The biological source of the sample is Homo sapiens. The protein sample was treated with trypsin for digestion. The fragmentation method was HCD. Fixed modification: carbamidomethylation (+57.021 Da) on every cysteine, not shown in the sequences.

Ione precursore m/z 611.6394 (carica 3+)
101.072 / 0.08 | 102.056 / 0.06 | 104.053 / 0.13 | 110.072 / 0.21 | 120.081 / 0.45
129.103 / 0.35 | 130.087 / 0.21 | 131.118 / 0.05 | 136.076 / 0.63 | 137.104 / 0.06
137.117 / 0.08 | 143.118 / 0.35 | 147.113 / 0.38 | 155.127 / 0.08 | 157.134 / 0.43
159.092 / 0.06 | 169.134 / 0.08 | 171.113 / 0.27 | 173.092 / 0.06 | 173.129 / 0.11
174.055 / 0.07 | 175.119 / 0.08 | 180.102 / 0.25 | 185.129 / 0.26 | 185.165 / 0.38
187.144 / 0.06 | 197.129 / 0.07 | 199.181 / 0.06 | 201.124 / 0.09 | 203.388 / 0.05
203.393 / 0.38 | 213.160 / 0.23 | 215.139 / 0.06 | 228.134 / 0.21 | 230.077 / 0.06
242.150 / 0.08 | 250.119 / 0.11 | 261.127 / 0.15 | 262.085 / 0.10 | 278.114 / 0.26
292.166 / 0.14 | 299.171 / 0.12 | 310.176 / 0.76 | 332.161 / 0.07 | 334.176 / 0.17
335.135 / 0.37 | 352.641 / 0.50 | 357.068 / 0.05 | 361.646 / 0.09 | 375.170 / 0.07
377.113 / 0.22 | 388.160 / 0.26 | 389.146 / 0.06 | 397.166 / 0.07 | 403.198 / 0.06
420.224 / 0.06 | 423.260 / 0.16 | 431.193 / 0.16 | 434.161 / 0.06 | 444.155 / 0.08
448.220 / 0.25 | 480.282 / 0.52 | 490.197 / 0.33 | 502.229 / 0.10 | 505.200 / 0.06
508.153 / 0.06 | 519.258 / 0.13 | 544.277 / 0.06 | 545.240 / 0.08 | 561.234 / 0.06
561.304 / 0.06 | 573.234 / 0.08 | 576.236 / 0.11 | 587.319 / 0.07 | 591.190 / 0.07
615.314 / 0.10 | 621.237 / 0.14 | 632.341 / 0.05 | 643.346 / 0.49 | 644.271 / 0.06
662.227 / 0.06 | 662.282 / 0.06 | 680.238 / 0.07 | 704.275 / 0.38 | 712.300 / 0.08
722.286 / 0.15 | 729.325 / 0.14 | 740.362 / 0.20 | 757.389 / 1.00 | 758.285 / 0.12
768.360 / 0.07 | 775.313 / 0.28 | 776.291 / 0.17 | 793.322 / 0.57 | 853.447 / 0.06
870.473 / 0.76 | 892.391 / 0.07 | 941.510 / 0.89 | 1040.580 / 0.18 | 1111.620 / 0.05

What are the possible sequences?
{"LM[Oxidation]NDMTAVALNYGIYK": 0.99}

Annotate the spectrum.
Imm-M	104.053
y1-H2O+	129.103
y1-NH3+	130.087
Imm-Y	136.076
int AV-CO	143.118
y1+	147.113
int AL-CO	157.134
int AV	171.113
int TA	173.092
int AL	185.129
b2-CH4SO+	197.129
int LN	228.134
int ND	230.077
int AVA	242.150
int NY-CO	250.119
b2+	261.127
int M[Oxidation]N	262.085
int NY	278.114
y2-H2O+	292.166
int ALN	299.171
y2+	310.176
int YGI	334.176
int NYG	335.135
b3+	375.170
int M[Oxidation]ND	377.113
int MTAV	403.198
y3+	423.260
int LNYG	448.220
y4+	480.282
b4+	490.197
int M[Oxidation]NDM	508.153
b5+	621.237
y5+	643.346
b6-H2O+	704.275
b6+	722.286
b7-CH4SO+	729.325
y6-NH3+	740.362
y6+	757.389
b7-H2O+	775.313
b7-NH3+	776.291
b7+	793.322
y7-NH3+	853.447
y7+	870.473
b8+	892.391
y8+	941.510
y9+	1040.580
y10+	1111.620

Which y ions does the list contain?
y1, y2, y3, y4, y5, y6, y7, y8, y9 and y10.

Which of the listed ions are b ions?
b2, b3, b4, b5, b6, b7 and b8.